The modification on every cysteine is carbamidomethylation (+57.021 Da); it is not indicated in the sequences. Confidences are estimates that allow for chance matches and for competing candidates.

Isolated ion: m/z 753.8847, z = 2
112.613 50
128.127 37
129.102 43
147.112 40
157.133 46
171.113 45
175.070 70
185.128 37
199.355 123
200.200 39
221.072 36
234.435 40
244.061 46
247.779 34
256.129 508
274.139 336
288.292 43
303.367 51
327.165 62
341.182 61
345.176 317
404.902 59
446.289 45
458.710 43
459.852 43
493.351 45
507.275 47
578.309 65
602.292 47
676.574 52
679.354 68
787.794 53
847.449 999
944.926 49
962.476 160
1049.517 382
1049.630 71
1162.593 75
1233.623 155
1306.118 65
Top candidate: SSVALSDPATASTTAK
ID confidence: confident, 99%
Mods: none; Monoisotopic mass: 1505.7573 Da; Error: -1.6 ppm; Cleavages seen: 10 of 15; Observed mass: 1505.755 Da; Order not fixed by the main ion series: P8-A9, S12-A15
Identified fragments: y1 at 147.112 | y5 at 507.275 | y6 at 578.309 | y7 at 679.354 | y9 at 847.449 | y10 at 962.476 | y11 at 1049.517 | y12 at 1162.593 | y13 at 1233.623 | b2 at 175.070 | b3 at 274.139 | b4 at 345.176 | y1-18 at 129.102 | b3-18 at 256.129 | b4-18 at 327.165 | int(AL-28) at 157.133 | int(VA) at 171.113 | int(AL) at 185.128 | int(PATA) at 341.182

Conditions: The sample originates from Schistosoma mansoni. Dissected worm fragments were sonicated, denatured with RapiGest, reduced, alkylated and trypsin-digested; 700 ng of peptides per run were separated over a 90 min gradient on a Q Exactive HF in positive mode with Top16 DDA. Sample conditions: material: esophageal fragment of adult worm; time: adult, 45 days after mouse infection. Digestion was done with trypsin. MS/MS acquired on Q Exactive HF.